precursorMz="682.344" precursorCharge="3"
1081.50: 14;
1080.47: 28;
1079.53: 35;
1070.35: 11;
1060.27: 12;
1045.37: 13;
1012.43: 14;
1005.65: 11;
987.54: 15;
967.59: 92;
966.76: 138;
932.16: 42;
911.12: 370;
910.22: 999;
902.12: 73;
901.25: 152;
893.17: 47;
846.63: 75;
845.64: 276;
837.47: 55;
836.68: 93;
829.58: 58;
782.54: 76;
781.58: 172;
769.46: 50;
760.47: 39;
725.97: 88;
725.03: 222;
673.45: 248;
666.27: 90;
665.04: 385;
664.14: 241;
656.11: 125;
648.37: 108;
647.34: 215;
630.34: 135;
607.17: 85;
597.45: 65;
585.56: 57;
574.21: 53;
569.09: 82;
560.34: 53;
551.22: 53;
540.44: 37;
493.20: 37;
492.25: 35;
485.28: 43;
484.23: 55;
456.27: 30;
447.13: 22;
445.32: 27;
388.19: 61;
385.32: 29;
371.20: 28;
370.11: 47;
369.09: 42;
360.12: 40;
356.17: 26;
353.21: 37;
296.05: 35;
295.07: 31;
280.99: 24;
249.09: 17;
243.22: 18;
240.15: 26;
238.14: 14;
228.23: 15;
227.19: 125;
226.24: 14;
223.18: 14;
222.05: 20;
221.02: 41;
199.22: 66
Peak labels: 199.22 [a2], 227.19 [b2], 356.17 [b3], 388.19 [y3], 484.23 [b4], 574.21 [y9^2], 597.45 [b5], 607.17 [y14^3], 725.03 [y11^2], 760.47 [y6], 769.46 [b6], 781.58 [y12^2], 836.68 [y13-18^2], 845.64 [y13^2], 910.22 [y14^2], 966.76 [y15^2], 1012.43 [b8]
First choice: ILEQID(+57.02)ENWSKEDLQK
Conf.: 0.70
Other candidates: ILEQIDE(+57.02)NWSKEDLQK (confidence 0.15)
Positional isomers that this scan does not fully resolve.
Species: Saccharomyces cerevisiae | Precursor neutral mass: 2044.010 Da

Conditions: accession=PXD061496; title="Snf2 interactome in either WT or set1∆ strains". The sample derives from Saccharomyces cerevisiae. Peptides were produced with trypsin as the protease. The mass spectrometer was Orbitrap Fusion. Low-resolution MS/MS; allow 0.5 m/z on fragment masses.